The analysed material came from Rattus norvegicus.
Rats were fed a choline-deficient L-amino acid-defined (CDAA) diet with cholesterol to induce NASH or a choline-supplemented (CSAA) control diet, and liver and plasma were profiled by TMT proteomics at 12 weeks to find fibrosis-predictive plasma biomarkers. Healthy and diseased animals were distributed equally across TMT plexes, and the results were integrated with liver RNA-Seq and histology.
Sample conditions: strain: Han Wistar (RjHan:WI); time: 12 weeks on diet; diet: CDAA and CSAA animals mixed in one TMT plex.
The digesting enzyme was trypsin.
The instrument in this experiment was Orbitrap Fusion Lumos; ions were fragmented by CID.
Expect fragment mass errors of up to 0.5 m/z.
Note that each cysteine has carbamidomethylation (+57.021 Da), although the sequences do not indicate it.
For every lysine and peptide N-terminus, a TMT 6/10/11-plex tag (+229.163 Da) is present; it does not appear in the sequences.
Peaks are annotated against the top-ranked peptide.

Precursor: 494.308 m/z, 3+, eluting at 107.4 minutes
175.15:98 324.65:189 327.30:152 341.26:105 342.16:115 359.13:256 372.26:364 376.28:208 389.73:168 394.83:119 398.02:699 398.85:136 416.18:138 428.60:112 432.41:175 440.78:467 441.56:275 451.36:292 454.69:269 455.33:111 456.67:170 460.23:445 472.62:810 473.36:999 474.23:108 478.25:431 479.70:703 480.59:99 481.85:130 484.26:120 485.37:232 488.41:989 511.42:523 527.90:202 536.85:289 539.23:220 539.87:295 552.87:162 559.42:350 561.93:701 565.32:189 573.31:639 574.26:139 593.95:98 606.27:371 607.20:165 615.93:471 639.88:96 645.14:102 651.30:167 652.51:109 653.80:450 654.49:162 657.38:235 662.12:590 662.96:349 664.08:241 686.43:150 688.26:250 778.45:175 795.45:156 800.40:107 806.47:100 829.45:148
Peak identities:
  175.15 y1
  359.13 y3
  460.23 y4
  573.31 y5
  686.43 y6
  800.40 y7
  795.45 b5
  398.02 b5^2+
  454.69 b6^2+
  511.42 b7^2+
  561.93 b8^2+
  653.80 b10^2+
  342.16 y3-NH3
  565.32 b3-NH3
  341.26 b4^2+ or y3-H2O
  488.41 prec-H2O^3+
  574.26 y5 M+1
Call: RPVVNIITPSR
Match confidence: 99%
Competing matches: none found
Mods: only the fixed ones; Protein match: Kynureninase (Kynu, P70712); Protein's organism: Rattus norvegicus; Precursor neutral mass: 1479.902 Da; Order not shown by the fragments: R1-V4, P9-S10